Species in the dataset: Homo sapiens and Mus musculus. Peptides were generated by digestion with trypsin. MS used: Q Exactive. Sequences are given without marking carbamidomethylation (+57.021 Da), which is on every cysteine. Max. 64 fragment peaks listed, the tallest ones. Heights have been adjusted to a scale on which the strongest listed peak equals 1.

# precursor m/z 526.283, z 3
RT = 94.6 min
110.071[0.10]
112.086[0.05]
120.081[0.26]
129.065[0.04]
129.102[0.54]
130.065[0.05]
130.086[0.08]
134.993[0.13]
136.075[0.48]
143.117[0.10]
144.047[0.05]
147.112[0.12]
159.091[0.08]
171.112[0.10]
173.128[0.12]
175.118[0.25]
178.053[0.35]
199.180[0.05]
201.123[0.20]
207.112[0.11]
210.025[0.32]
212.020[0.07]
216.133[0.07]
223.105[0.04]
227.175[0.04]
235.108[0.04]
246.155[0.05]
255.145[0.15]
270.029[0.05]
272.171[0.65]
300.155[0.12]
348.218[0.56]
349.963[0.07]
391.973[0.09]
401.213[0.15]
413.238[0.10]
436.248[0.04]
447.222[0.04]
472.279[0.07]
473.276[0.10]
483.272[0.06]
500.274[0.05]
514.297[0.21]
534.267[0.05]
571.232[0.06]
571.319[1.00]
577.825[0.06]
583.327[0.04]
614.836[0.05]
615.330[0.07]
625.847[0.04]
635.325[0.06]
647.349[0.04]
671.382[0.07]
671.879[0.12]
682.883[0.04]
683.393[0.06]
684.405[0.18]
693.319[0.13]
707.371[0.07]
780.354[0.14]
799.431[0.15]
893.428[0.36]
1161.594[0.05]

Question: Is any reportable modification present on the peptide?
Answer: No modifications to list.

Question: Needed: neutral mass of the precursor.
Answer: 1575.827 Da, found by subtracting 1.00728 from the m/z and multiplying the difference by 3.

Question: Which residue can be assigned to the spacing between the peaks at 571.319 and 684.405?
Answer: gap=113.086; residue=leucine or isoleucine (L/I); residue mass=113.084

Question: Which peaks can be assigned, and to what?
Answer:
m/z 175.118: y(1) +R
m/z 272.171: y(2) +P
m/z 401.213: y(3) +E
m/z 514.297: y(4) +L
m/z 571.319: y(5) +G
m/z 684.405: y(6) +L
m/z 799.431: y(7) +D
m/z 1161.594: y(11)
m/z 201.123: b(2) +LS
m/z 473.276: b(5) +SKG
m/z 707.371: b(7) +SF
m/z 893.428: b(9) +AD
m/z 447.222: b(9)++
m/z 255.145: y(2)-NH3
m/z 173.128: a(2)
m/z 143.117: internal LG-CO
m/z 171.112: internal LG
m/z 207.112: internal SF-CO
m/z 216.133: internal SK
m/z 235.108: internal SF
m/z 300.155: internal ADL
m/z 413.238: internal LGLE
m/z 112.086: immonium R-NH3
m/z 120.081: immonium F

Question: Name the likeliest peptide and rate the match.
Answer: LSSKGSFADLGLEPR
Certainty: very high
Alternatives: -